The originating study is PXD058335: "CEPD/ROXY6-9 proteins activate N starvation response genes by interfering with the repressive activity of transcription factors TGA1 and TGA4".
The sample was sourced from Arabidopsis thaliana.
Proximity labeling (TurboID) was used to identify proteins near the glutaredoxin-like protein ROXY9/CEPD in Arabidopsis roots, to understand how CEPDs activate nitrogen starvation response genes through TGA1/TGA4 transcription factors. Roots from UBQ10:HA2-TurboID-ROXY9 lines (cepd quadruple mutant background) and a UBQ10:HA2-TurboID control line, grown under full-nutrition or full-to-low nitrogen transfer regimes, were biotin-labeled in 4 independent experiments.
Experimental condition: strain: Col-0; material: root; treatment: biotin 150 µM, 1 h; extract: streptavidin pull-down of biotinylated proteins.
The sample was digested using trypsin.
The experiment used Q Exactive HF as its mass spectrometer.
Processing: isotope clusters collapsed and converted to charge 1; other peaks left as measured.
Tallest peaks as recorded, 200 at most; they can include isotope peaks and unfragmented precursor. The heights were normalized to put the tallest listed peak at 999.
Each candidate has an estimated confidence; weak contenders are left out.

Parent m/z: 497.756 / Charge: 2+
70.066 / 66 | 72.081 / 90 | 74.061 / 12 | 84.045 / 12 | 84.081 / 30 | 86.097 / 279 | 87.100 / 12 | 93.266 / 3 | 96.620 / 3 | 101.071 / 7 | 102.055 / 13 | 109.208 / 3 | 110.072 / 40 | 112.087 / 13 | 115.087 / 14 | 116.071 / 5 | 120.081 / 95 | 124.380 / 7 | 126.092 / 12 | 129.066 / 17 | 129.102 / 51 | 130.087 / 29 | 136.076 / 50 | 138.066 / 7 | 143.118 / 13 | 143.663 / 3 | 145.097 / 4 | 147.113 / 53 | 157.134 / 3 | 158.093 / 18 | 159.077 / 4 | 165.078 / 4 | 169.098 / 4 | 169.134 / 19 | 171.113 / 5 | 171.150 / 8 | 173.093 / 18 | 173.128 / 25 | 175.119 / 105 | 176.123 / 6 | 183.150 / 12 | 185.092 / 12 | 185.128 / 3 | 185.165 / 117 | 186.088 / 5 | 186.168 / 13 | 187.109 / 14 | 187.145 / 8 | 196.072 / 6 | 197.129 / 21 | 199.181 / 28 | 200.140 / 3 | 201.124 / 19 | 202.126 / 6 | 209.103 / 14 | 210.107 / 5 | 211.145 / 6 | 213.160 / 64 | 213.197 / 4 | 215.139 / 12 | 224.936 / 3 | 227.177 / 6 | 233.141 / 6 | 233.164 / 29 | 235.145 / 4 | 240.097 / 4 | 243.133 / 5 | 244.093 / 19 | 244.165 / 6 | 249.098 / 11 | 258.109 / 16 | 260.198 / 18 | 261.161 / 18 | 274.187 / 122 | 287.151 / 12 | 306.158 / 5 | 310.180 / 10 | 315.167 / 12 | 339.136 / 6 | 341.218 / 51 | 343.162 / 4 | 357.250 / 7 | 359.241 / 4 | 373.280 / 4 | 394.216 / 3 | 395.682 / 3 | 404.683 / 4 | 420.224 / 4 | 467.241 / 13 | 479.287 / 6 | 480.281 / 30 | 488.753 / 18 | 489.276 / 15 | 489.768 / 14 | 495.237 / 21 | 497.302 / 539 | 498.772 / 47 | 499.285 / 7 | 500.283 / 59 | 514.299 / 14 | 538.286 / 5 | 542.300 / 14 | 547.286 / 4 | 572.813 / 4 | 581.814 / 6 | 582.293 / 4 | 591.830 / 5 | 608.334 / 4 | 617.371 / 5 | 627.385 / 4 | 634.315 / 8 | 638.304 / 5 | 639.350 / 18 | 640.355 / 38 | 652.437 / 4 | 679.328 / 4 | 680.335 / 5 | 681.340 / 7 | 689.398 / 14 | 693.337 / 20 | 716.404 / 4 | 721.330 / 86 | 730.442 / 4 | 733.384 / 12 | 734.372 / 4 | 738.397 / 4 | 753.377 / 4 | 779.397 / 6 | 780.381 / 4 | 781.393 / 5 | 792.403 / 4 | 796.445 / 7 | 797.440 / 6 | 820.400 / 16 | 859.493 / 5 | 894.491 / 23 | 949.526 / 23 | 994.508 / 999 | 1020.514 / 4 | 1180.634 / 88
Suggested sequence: [+27.9949]-YFRPEVR
Match confidence: 0.75
Other contenders: another sequence or form (prob. 0.25)
Neutral mass: 993.497 Da
Identified fragments: 994.508 is precursor; 274.187 is y(2); 175.119 is y(1); 120.081 is immonium F; 72.081 is immonium V; 721.330 is b(5); 70.066 is immonium P; 500.283 is y(4); 136.076 is immonium Y; 495.237 is b(3); 693.337 is a(5); 158.093 is y(1)-NH3; 488.753 is precursor-H2O++; 820.400 is b(6); 467.241 is a(3); 102.055 is immonium E; 112.087 is immonium R-NH3; 84.045 is immonium E-H2O; 339.136 is b(2); 176.123 is y(1) iso1; 792.403 is a(6)